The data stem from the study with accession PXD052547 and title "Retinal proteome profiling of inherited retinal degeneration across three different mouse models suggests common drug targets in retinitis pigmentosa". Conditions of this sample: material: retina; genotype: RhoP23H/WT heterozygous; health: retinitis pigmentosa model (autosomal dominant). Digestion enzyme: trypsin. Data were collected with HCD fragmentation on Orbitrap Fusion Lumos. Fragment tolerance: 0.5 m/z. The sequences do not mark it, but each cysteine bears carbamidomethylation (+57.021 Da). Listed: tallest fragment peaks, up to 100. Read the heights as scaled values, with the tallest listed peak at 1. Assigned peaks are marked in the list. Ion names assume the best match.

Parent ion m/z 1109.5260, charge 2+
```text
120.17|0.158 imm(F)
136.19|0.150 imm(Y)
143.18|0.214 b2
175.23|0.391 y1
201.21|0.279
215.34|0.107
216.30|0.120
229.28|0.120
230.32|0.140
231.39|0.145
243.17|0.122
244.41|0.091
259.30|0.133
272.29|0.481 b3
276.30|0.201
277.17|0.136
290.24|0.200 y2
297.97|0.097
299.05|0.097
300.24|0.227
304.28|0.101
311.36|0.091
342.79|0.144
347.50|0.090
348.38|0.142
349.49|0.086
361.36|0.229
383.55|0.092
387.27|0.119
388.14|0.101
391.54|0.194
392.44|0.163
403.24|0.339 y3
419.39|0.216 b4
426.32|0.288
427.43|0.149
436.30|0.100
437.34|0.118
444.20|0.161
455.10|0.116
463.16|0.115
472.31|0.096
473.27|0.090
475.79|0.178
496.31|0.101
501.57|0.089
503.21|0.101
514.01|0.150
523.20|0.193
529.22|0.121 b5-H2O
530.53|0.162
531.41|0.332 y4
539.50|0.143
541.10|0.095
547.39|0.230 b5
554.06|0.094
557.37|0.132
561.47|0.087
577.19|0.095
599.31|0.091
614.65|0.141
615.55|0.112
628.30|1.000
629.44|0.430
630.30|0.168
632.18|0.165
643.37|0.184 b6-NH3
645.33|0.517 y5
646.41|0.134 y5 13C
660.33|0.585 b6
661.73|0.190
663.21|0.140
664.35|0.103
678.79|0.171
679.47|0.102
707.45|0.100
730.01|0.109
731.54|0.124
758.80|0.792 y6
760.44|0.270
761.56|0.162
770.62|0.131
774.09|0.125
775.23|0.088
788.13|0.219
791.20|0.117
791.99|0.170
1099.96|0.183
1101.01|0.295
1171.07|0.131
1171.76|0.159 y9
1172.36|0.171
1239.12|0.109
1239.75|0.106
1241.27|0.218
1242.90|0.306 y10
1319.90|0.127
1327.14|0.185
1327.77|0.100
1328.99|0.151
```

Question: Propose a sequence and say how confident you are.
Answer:
1. AAEFQLNDSASYYLNQLDR: 99%

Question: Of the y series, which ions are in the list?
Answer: y1, y2, y3, y4, y5, y6, y9 and y10.

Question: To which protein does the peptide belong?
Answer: Guanine nucleotide-binding protein G(t) subunit alpha-2 (Gnat2, P50149), residues 143 to 161.